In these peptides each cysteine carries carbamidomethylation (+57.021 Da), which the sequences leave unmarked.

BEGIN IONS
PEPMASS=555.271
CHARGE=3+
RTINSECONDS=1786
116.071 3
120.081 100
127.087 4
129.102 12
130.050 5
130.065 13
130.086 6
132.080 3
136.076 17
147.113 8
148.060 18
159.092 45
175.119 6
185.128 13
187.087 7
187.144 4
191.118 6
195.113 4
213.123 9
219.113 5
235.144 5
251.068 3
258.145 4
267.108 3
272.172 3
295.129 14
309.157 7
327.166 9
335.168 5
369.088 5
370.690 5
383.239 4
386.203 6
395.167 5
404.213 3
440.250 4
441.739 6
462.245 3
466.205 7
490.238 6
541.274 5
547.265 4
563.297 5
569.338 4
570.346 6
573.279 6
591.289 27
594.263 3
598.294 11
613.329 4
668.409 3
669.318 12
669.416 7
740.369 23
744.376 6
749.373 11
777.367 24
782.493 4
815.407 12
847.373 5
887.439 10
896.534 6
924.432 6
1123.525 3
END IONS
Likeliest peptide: REGFTWFAAGHEQK
Confidence: very high
PTMs: none
Explained intensity: 59%
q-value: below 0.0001
Source protein: Phospholipase/carboxylesterase family protein (MXAN_5251, Q1D1S0)
Annotated peaks: 147.113 [y1], 404.213 [y3], 541.274 [y4], 598.294 [y5], 335.168 [y6++], 740.369 [y7], 370.690 [y7++], 887.439 [y8], 490.238 [b4], 591.289 [b5], 777.367 [b6], 924.432 [b7], 1123.525 [b10], 129.102 [y1-H2O], 130.086 [y1-NH3], 258.145 [y2-NH3], 386.203 [y3-H2O], 573.279 [b5-H2O], 462.245 [a4], 563.297 [a5], 749.373 [a6], 191.118 [int(FA-CO)], 219.113 [int(FA)], 267.108 [int(HE)], 395.167 [int(HEQ)], 120.081 [F immonium], 159.092 [W immonium]

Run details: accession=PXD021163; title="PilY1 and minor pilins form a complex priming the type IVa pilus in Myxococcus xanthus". Origin (species): Myxococcus xanthus DK 1622. Experimental condition: strain: DK1622 derivative. Protease for the digest: trypsin. Data acquired on Q Exactive.